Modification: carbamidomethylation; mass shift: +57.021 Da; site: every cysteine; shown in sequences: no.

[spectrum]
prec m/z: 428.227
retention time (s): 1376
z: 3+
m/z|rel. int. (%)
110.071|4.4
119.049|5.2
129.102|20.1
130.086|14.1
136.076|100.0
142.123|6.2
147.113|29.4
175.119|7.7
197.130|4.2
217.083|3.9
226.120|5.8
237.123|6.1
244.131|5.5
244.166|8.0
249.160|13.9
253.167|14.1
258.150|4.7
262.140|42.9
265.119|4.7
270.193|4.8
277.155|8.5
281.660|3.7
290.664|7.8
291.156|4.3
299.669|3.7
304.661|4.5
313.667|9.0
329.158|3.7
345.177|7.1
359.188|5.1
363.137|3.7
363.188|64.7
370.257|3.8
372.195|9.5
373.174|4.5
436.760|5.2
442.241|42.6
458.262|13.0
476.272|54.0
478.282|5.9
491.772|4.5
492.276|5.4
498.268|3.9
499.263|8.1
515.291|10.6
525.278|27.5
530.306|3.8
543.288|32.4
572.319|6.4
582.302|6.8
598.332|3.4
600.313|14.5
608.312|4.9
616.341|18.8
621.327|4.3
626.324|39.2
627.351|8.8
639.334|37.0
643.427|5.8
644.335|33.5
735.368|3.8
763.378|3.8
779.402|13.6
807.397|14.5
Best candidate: LRGDTTYLTDK
Chance of being right: 99%
Competing matches: none
Intensity explained: 78%
Backbone bonds with an ion: 8 of 10
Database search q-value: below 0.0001
Measured neutral mass: 1281.659 Da
Order not shown by the fragments: L1-R2, G3-D4
Fragment annotation:
m/z 136.08: Y immonium
m/z 363.19: y3
m/z 476.27: y4
m/z 262.14: y2
m/z 442.24: b4
m/z 626.32: b6-H2O
m/z 639.33: y5
m/z 644.34: b6
m/z 543.29: b5
m/z 147.11: y1
m/z 525.28: b5-H2O
m/z 129.10: y1-H2O
m/z 616.34: a6
m/z 807.40: b7
m/z 130.09: y1-NH3
m/z 253.17: b2-NH3
m/z 249.16: YL-CO internal
m/z 779.40: a7
m/z 458.26: y4-H2O
m/z 515.29: a5
m/z 313.67: b6-H2O++
m/z 277.16: YL internal
m/z 345.18: y3-H2O
m/z 237.12: TY-CO internal
m/z 244.13: y2-H2O
m/z 270.19: b2
m/z 265.12: TY internal
m/z 621.33: y5-H2O
m/z 217.08: DT internal
m/z 329.16: RGD internal

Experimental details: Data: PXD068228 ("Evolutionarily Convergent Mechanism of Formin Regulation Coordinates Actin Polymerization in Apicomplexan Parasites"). Sample: Toxoplasma gondii ME49. The study asks how formin 1 (FRM1) in Toxoplasma gondii is positioned at the parasite apex and regulated during the switch from intracellular replication to motility. Proteins bound to beads, likely co-purifying with FRM1, were identified by mass spectrometry; this revealed a complex with a protein methyltransferase. Experimental condition: strain: ME49; extract: in-gel tryptic digest. The digest was prepared with trypsin. The peptides were measured on Orbitrap Eclipse.